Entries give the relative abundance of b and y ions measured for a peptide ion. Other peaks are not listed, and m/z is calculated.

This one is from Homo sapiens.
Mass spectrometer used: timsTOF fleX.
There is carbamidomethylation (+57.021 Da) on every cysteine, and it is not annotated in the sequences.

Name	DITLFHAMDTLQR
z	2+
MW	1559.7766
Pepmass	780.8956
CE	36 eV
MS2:
• 330.166=100% [b3]
• 443.250=75% [b4]
• 727.377=62% [b6]
• 798.414=34% [b7]
• 834.414=33% [y7]
• 971.473=92% [y8]
• 1118.541=42% [y9]
• 1231.625=39% [y10]

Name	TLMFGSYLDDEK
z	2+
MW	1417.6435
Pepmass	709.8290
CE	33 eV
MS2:
• 215.139=45% [b2]
• 346.180=36% [b3]
• 493.248=36% [b4]
• 506.209=43% [y4]
• 619.293=51% [y5]
• 782.357=39% [y6]
• 800.365=38% [b7]
• 869.389=57% [y7]
• 913.449=29% [b8]
• 926.410=100% [y8]
• 1073.479=78% [y9]
• 1143.503=14% [b10]
• 1204.519=40% [y10]

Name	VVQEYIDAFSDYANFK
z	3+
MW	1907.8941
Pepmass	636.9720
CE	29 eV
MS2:
• 408.224=48% [y3]
• 456.245=54% [b4]
• 479.261=63% [y4]
• 496.230=42% [y8²⁺]
• 619.309=42% [b5]
• 642.325=44% [y5]
• 732.393=42% [b6]
• 757.352=32% [y6]
• 844.384=100% [y7]
• 847.420=45% [b7]
• 918.457=67% [b8]
• 991.452=28% [y8]
• 1177.516=17% [y10]
• 1267.584=48% [b11]

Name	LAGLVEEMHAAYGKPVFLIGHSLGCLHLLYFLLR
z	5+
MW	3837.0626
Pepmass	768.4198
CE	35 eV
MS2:
• 242.150=57% [b3]
• 355.234=12% [b4]
• 454.302=55% [b5]
• 490.747=73% [b9²⁺]
• 548.355=65% [y4]
• 702.895=89% [y11²⁺]
• 711.419=55% [y5]
• 802.953=100% [y13²⁺]
• 871.482=66% [y14²⁺]
• 899.993=66% [y15²⁺]
• 937.587=38% [y7]
• 1013.077=57% [y17²⁺]
• 1184.672=73% [y20²⁺]

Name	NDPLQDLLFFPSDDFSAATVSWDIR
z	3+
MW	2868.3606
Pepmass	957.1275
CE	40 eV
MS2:
• 288.203=49% [y2]
• 403.230=51% [y3]
• 438.732=69% [y7²⁺]
• 440.214=44% [b4]
• 568.273=62% [b5]
• 589.309=51% [y4]
• 676.341=71% [y5]
• 683.299=50% [b6]
• 775.410=100% [y6]
• 796.384=32% [b7]
• 833.889=56% [y15²⁺]
• 876.457=75% [y7]
• 907.423=69% [y16²⁺]
• 909.468=60% [b8]
• 947.495=7% [y8]
• 980.957=41% [y17²⁺]
• 1018.532=10% [y9]
• 1037.500=55% [y18²⁺]
• 1056.536=41% [b9]
• 1105.564=21% [y10]
• 1203.604=31% [b10]
• 1215.584=7% [y21²⁺]
• 1252.632=75% [y11]
• 1617.743=46% [b14]
• 1666.771=30% [y15]

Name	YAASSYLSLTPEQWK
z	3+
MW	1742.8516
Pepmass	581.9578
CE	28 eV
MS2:
• 235.108=10% [b2]
• 306.145=15% [b3]
• 333.192=13% [y2]
• 344.177=55% [y5²⁺]
• 393.177=18% [b4]
• 394.701=26% [y6²⁺]
• 451.243=18% [y7²⁺]
• 461.251=17% [y3]
• 551.301=11% [y9²⁺]
• 590.293=5% [y4]
• 643.272=15% [b6]
• 687.346=100% [y5]
• 755.383=8% [y13²⁺]
• 756.356=31% [b7]
• 788.394=30% [y6]
• 843.388=15% [b8]
• 901.478=21% [y7]
• 956.472=8% [b9]
• 988.510=16% [y8]
• 1057.520=12% [b10]
• 1101.594=10% [y9]
• 1264.657=8% [y10]

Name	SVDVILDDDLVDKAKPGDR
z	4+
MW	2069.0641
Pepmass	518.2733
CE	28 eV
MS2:
• 222.614=25% [y4²⁺]
• 302.135=61% [b3]
• 386.227=62% [y7²⁺]
• 401.203=56% [b4]
• 443.741=64% [y8²⁺]
• 444.220=46% [y4]
• 549.817=60% [y10²⁺]
• 572.315=31% [y5]
• 607.330=90% [y11²⁺]
• 627.371=56% [b6]
• 643.352=43% [y6]
• 664.844=60% [y12²⁺]
• 722.357=100% [y13²⁺]
• 771.447=37% [y7]
• 778.899=59% [y14²⁺]
• 813.933=34% [b15²⁺]
• 835.441=57% [y15²⁺]
• 886.474=31% [y8]
• 942.489=10% [y17²⁺]
• 985.543=16% [y9]
• 1098.627=19% [y10]

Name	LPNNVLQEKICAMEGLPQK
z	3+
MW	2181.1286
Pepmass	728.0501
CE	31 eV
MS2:
• 372.224=63% [y3]
• 538.298=20% [b5]
• 575.335=31% [b10²⁺]
• 637.833=100% [y11²⁺]
• 651.382=45% [b6]
• 671.372=44% [y6]
• 690.869=11% [b12²⁺]
• 766.384=56% [y13²⁺]
• 802.413=21% [y7]
• 820.910=88% [b14²⁺]
• 822.926=34% [y14²⁺]
• 849.421=93% [b15²⁺]
• 873.450=41% [y8]
• 905.963=79% [b16²⁺]
• 908.484=25% [b8]
• 929.482=74% [y16²⁺]
• 986.503=66% [y17²⁺]
• 1033.480=18% [y9]
• 1035.030=72% [y18²⁺]
• 1149.663=20% [b10]

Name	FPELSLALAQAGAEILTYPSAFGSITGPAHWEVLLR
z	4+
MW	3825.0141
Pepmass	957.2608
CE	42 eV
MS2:
• 374.171=19% [b3]
• 487.255=19% [b4]
• 574.287=19% [b5]
• 687.371=62% [b6]
• 758.408=43% [b7]
• 768.420=73% [y14²⁺]
• 871.492=56% [b8]
• 920.989=80% [y17²⁺]
• 969.515=47% [y18²⁺]
• 1051.047=37% [y19²⁺]
• 1070.588=21% [b10]
• 1101.571=13% [y20²⁺]
• 1120.626=30% [y9]
• 1141.625=29% [b11]
• 1158.113=100% [y21²⁺]
• 1269.684=53% [b13]
• 1478.811=8% [y13]